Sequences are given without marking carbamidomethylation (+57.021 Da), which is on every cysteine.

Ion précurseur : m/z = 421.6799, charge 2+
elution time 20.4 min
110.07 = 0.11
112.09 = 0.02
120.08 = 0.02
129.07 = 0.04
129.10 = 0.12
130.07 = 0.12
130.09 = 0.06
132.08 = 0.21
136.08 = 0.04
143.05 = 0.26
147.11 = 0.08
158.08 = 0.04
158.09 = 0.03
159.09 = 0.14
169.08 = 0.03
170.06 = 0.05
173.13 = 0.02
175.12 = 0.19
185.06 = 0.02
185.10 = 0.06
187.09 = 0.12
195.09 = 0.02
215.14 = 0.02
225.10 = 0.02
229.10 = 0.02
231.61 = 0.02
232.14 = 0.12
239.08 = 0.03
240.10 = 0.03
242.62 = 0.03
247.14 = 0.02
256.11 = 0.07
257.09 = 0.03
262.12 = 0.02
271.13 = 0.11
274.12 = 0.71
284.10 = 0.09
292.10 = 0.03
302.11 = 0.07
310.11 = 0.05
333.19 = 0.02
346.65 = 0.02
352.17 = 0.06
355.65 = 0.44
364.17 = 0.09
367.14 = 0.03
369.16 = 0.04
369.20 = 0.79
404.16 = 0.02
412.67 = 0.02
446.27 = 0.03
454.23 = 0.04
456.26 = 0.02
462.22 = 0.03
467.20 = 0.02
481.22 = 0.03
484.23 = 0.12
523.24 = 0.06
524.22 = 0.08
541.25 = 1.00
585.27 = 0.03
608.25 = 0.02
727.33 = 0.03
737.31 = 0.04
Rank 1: DWGDHGR - 99%
Mods: none; Formula: C35H47N13O12; Error: -1.7 ppm; Share of listed intensity explained: 70%; Cleavages seen: 6 of 6; Source protein: Scaffold attachment factor B1 (SAFB, Q15424); Protein positions: 820-826; Precursor neutral mass: 841.345 Da; Residues the ladder does not order: none
Peaks accounted for: 110.07: H immonium | 112.09: R-NH3 immonium | 158.09: y1-NH3 | 159.09: W immonium | 175.12: y1 | 195.09: internal HG | 232.14: y2 | 242.62: y4(2+) | 262.12: y5-H2O(2+) | 271.13: y5(2+) | 274.12: a2 | 284.10: b2-H2O | 302.11: b2 | 310.11: internal GDH | 352.17: y3-NH3 | 355.65: y6-NH3(2+) | 364.17: y6(2+) | 367.14: internal GDHG | 369.20: y3 | 412.67: precursor-H2O(2+) | 467.20: y4-NH3 | 484.23: y4 | 523.24: y5-H2O | 524.22: y5-NH3 | 541.25: y5 | 727.33: y6

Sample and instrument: The sample was prepared from Homo sapiens. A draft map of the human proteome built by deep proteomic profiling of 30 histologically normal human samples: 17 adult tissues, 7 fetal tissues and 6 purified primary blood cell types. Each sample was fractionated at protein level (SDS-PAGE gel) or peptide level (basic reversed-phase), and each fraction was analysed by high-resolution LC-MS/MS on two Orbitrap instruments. Sample details: clinical group: histologically normal; time: adult; material: ovary; extract: SDS-PAGE gel protein fractionation; method: gel fractionation, LTQ Orbitrap Elite; fraction: 07. Cleaved with trypsin. Peptides were fragmented with HCD.